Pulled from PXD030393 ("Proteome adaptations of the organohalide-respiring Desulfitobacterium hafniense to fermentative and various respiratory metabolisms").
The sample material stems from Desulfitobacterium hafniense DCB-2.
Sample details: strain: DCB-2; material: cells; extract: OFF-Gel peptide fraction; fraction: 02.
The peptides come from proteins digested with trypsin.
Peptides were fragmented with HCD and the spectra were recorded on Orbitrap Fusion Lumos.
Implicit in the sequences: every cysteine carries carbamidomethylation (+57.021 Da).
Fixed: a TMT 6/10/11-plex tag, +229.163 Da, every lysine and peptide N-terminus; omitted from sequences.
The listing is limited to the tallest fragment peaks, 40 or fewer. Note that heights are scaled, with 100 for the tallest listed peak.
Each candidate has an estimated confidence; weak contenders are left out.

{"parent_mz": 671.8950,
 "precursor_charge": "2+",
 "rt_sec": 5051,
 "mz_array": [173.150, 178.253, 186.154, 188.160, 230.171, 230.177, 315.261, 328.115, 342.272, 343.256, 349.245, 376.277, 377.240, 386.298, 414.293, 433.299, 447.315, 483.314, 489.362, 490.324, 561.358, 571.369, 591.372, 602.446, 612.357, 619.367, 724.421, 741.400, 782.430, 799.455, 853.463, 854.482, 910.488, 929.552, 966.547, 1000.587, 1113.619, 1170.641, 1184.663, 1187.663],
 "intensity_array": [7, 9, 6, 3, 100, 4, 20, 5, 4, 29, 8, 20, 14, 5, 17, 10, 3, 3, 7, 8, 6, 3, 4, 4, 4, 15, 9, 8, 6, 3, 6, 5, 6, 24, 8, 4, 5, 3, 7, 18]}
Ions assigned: 230.171: tag ion, 349.245: a(1)+, 376.277: y(1)+, 377.240: b(1)+, 433.299: y(2)+, 490.324: b(2)+, 561.358: y(3)+, 591.372: a(3)+, 619.367: b(3)+, 724.421: y(4)+, 782.430: b(4)+, 853.463: y(5)+, 910.488: b(5)+, 966.547: y(6)+
Leading candidate: FLEYQGK
ID confidence: near certain, 99%
Alternatives: n/a
Modifications: only the fixed ones
Intensity explained: 51%
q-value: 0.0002
Protein match: Succinate--CoA ligase (ADP-forming) (Dhaf_3089, B8G051)
Taxon: Desulfitobacterium hafniense
Precursor neutral mass: 1341.775 Da
Stretches of unproven order: none